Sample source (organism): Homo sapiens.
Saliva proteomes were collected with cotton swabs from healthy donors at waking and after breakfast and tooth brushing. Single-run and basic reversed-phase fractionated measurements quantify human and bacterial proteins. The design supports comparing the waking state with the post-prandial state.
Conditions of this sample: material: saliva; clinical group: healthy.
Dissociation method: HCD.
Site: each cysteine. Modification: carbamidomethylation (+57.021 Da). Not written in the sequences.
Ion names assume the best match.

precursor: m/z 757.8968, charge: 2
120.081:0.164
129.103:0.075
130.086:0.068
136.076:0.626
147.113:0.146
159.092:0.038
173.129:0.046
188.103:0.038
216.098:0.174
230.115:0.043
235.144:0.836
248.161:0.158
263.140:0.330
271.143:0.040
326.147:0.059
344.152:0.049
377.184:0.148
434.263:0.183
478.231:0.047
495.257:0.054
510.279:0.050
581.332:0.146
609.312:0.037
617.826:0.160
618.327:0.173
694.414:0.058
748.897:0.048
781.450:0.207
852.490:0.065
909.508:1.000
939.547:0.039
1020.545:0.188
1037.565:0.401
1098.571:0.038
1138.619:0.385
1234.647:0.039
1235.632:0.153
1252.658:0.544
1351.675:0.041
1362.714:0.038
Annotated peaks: {"147.113": "y1", "248.161": "y2", "434.263": "y4", "581.332": "y5", "694.414": "y6", "781.450": "y7", "852.490": "y8", "909.508": "y9", "1037.565": "y10", "1138.619": "y11", "1252.658": "y12", "263.140": "b2", "377.184": "b3", "478.231": "b4", "129.103": "y1-H2O", "130.086": "y1-NH3", "1020.545": "y10-NH3", "510.279": "y10-H2O++", "1234.647": "y12-H2O", "1235.632": "y12-NH3", "617.826": "y12-H2O++", "235.144": "a2", "748.897": "parent-H2O++", "188.103": "int. NT-CO", "216.098": "int. NT", "230.115": "int. TQ", "120.081": "imm F", "136.076": "imm Y", "618.327": "y12-H2O++ isotope"}
Candidate: YVNTQGASLFSVTK, probability 0.99
Mods: none | Formula: C68H107N17O22 | Monoisotopic mass: 1513.7777 Da | Intensity explained: 93% | Cleavages seen: 11 of 13 | Protein match: Plasminogen (PLG, P00747) | Residues: 25-38 | Species: Homo sapiens | Measured neutral mass: 1513.779 Da | Residues the ladder does not order: Y1-V2, S11-V12